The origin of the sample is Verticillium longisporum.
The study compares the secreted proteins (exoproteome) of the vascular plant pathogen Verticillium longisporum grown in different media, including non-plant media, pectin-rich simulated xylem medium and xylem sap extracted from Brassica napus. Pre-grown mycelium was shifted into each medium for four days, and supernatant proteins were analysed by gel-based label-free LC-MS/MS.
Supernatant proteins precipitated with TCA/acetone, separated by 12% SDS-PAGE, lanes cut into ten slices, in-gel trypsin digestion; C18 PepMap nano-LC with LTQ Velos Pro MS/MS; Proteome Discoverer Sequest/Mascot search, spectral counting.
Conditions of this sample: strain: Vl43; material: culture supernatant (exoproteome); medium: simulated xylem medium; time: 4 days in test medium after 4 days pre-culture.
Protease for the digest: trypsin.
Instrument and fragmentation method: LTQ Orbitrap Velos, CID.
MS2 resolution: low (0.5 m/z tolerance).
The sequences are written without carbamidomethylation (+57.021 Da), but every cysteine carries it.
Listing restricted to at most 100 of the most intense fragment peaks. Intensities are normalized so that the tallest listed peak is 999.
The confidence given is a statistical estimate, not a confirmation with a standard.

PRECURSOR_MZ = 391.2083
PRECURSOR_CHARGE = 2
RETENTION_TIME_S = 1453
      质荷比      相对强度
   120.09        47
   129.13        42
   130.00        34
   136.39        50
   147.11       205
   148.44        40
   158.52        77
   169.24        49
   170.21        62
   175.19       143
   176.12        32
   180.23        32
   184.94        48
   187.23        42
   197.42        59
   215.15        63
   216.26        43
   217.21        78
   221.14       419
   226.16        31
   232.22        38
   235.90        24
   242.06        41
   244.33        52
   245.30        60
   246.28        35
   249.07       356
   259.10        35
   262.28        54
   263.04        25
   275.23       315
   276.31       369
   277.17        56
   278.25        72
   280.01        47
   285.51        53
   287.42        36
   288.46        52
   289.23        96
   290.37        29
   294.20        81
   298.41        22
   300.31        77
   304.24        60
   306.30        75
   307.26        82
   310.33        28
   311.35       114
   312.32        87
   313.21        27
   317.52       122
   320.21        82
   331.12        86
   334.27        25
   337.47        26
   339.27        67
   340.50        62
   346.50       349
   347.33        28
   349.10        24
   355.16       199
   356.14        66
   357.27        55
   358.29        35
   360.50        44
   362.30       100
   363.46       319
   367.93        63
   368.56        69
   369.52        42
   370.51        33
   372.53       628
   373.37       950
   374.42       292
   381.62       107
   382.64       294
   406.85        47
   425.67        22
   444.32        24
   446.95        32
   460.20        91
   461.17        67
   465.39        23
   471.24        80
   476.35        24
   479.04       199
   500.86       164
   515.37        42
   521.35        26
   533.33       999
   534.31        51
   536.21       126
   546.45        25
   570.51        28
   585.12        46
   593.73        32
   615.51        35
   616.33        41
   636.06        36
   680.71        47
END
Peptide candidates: {"TFGLSEK": 0.95}
PTMs: none
Calculated monoisotopic mass: 780.4018 Da
Precursor mass error: +0.4 ppm
Explained intensity: 27%
Residues the ladder does not order: T1-F2
Peak assignments: 120.09 [immonium F], 147.11 [y1], 221.14 [a2], 249.07 [b2], 276.31 [y2], 278.25 [a3], 363.46 [y3], 476.35 [y4], 533.33 [y5], 534.31 [y5 13C]